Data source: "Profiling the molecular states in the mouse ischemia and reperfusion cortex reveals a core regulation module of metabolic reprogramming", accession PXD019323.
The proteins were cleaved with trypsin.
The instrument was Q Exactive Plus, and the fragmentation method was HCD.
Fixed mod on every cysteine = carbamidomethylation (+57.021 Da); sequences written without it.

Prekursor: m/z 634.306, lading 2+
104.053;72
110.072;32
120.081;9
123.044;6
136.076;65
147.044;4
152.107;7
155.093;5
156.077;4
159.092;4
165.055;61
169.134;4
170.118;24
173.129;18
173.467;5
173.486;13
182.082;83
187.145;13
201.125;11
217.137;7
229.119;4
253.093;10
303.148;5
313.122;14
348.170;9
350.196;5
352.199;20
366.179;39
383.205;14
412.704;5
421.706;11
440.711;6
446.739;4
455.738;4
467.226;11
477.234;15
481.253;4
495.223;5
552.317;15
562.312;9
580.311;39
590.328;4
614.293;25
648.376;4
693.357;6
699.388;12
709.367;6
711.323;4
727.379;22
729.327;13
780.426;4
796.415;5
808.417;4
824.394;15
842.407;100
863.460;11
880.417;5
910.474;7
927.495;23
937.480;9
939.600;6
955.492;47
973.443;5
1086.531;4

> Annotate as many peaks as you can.
182.082 -> y1 +Y, 313.122 -> y2 +M, 229.119 -> b2 +LD, 366.179 -> b3 +H, 580.311 -> b4 +K(+86.04), 727.379 -> b5 +F, 842.407 -> b6 +D, 421.706 -> b6(2+), 955.492 -> b7 +L, 1086.531 -> b8 +M, 348.170 -> b3-H2O, 709.367 -> b5-H2O, 824.394 -> b6-H2O, 412.704 -> b6-H2O(2+), 937.480 -> b7-H2O, 201.125 -> a2, 552.317 -> a4, 699.388 -> a5, 927.495 -> a7, 253.093 -> internal DH, 352.199 -> internal HK(+86.04), 467.226 -> internal DHK(+86.04), 477.234 -> internal K(+86.04)FD, 614.293 -> internal DHK(+86.04)F, 104.053 -> immonium M, 110.072 -> immonium H, 120.081 -> immonium F, 136.076 -> immonium Y

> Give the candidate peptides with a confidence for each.
LDHK(+86.04)FDLMY, probability 90%

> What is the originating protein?
Tubulin alpha chain-like 3 (Tubal3, Q3UX10), residues 398 to 406 (other genes whose proteins hold it: 7).